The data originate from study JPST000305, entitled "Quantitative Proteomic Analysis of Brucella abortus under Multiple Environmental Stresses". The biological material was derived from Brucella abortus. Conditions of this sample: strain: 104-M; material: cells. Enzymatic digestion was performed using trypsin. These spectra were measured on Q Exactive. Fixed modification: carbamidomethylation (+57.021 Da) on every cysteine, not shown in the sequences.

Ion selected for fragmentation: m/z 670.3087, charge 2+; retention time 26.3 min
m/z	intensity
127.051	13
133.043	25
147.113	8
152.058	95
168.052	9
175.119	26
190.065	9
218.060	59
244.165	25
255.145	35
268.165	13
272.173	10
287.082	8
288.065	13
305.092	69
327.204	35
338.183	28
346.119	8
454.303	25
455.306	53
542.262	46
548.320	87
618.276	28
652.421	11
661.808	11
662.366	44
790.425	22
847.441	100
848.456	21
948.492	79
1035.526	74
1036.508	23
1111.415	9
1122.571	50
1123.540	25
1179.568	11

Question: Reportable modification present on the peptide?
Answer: No reportable modification.

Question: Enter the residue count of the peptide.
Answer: 12 amino acid residues.

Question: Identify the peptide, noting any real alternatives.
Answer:
#1 CGSSTGQNPLYR (almost certain)

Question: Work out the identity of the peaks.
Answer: 175.119 = y1, 338.183 = y2, 548.320 = y4, 662.366 = y5, 790.425 = y6, 847.441 = y7, 948.492 = y8, 1035.526 = y9, 1179.568 = y11, 218.060 = b2, 305.092 = b3, 287.082 = b3-H2O, 133.043 = a1, 190.065 = a2